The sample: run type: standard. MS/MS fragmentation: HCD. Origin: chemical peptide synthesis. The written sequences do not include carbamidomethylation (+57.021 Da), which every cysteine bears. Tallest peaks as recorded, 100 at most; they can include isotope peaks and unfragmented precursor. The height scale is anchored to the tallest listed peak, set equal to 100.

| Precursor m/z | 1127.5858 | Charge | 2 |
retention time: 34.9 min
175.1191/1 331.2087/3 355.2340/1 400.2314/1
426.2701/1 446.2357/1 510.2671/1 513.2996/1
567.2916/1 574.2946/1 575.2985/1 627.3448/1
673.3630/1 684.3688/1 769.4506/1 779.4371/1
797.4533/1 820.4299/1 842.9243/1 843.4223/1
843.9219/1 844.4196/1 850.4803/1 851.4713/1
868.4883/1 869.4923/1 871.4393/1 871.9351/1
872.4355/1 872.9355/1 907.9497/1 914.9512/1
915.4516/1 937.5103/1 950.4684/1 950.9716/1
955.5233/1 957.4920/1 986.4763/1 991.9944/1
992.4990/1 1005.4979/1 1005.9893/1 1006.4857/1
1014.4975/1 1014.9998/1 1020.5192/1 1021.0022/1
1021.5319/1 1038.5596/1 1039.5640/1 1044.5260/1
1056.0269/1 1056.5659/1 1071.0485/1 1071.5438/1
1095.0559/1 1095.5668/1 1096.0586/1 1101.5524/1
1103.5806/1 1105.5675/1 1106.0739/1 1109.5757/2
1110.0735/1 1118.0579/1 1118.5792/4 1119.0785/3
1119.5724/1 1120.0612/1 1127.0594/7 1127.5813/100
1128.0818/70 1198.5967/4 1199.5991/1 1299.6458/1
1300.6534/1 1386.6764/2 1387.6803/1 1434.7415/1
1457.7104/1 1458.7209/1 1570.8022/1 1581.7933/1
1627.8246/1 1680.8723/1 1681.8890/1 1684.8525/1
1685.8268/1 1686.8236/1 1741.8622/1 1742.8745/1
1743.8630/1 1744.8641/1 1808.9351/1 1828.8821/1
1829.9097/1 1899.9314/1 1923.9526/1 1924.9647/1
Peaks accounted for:
  175.1191 y1+
  331.2087 y3+
  446.2357 y4+
  574.2946 y6+
  673.3630 y7+
  820.4299 y8+
  957.4920 y9+
  1044.5260 y10+
  1101.5524 y11+
  1198.5967 y12+
  1299.6458 y13+
  1386.6764 y14+
  1457.7104 y15+
  1570.8022 y16+
  1627.8246 y17+
  1684.8525 y18+
  842.9243 y18++
  1741.8622 y19+
  871.4393 y19++
  1828.8821 y20+
  914.9512 y20++
  1899.9314 y21+
  950.4684 y21++
  1014.4975 y22++
  1071.0485 y23++
  355.2340 b3+
  426.2701 b4+
  513.2996 b5+
  627.3448 b7+
  684.3688 b8+
  797.4533 b9+
  868.4883 b10+
  955.5233 b11+
  1056.5659 b12+
  1434.7415 b16+
  1581.7933 b17+
  1680.8723 b18+
  1808.9351 b20+
  1923.9526 b21+
  1005.4979 y22-H2O++
  1005.9893 y22-NH3++
  779.4371 b9-H2O+
  850.4803 b10-H2O+
  851.4713 b10-NH3+
  937.5103 b11-H2O+
  1038.5596 b12-H2O+
  1118.5792 p-H2O++
  1127.5813 p++
  575.2985 y6+ isotope
  843.4223 y18++ isotope
  843.9219 y18++ 2nd isotope
  844.4196 y18++ 3rd isotope
  869.4923 b10+ isotope
  871.9351 y19++ isotope
  872.4355 y19++ 2nd isotope
  872.9355 y19++ 3rd isotope
  915.4516 y20++ isotope
  950.9716 y21++ isotope
  1006.4857 y22-NH3++ isotope
  1014.9998 y22++ isotope
  1039.5640 b12-H2O+ isotope
  1071.5438 y23++ isotope
  1119.0785 p-H2O++ isotope
  1119.5724 p-H2O++ 2nd isotope
  1128.0818 p++ isotope
  1199.5991 y12+ isotope
  1300.6534 y13+ isotope
  1387.6803 y14+ isotope
  1458.7209 y15+ isotope
  1681.8890 b18+ isotope
  1742.8745 y19+ isotope
  1743.8630 y19+ 2nd isotope
  1744.8641 y19+ 3rd isotope
  1924.9647 b21+ isotope
Matches:
1. LLQASGGGLASTPGSHFVGADGVR: 0.99
PTMs: none; Elemental formula: C97H156N30O32; Calculated mass: 2253.1502 Da; Explained intensity: 93%; Cleavages seen: 21 of 23; Measured neutral mass: 2253.157 Da; Residues the ladder does not order: G19-A20, G22-V23